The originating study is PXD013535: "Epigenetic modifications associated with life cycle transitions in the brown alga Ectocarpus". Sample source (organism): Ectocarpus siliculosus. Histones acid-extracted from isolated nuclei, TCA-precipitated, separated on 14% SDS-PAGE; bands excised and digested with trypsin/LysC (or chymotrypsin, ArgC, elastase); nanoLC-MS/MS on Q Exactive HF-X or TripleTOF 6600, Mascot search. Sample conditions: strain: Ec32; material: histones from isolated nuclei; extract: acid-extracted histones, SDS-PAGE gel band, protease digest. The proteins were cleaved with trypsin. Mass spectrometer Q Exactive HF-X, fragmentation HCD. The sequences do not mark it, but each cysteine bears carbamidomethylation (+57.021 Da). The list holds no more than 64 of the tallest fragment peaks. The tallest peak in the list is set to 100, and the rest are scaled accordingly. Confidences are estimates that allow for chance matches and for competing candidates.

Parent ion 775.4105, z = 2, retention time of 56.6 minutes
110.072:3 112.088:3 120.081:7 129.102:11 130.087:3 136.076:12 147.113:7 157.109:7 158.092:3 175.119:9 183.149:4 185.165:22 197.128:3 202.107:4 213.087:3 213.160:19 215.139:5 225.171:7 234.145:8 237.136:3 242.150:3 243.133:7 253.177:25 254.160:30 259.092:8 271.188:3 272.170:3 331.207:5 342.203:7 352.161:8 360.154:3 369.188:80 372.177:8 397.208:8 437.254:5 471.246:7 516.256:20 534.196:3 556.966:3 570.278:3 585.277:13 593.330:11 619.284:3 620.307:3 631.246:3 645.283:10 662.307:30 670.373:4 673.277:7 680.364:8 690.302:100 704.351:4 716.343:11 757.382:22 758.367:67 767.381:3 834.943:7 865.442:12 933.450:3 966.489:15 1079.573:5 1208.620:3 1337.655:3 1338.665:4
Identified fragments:
ion	m/z
y1-H2O+	129.10
y1-NH3+	130.09
Y immonium	136.08
y1+	147.11
a2+	185.17
b2+	213.16
y2+	234.15
b3+	342.20
int. LEQ[Deamidated]	372.18
y3+	397.21
b4+	471.25
y5+	593.33
y6+	680.36
y8+	865.44
y9+	966.49
y10+	1079.57
y11+	1208.62
y12+	1337.66
y12+ M+1	1338.67
Ranking: {"VLEQ[Deamidated]LTGQSPVYSK": "99%"}
Modified residues: deamidation on Q4; Molecular formula: C69H112N16O24; Monoisotopic mass: 1548.8035 Da; Mass error: +1.9 ppm; Matched intensity: 24%; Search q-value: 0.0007; Protein match: 50S ribosomal protein L5, chloroplastic (Esi_0175_0012, D7FN46); Location: 36-49; Taxon: Ectocarpus siliculosus; Precursor neutral mass: 1548.806 Da